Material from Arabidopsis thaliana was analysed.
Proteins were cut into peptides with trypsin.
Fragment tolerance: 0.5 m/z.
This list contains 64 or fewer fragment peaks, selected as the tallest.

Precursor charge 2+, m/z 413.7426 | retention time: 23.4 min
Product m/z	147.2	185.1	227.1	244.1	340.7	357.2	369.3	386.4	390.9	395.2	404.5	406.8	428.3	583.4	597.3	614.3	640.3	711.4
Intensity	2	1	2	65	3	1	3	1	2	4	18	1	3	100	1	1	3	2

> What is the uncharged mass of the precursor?
Computed: 825.471 Da. Method: (m/z − 1.00728) × 2.

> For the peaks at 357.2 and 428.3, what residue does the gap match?
Observed difference: 71.1. Matching residue: alanine (A). Residue mass: 71.0.

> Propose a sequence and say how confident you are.
1) RIEAIPQ | 0.99

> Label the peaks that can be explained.
mz,ion
583.4,b5
244.1,y2
404.5,precursor-H2O^2+
428.3,y4
340.7,b6^2+
357.2,y3

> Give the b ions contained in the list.
b5 and b6.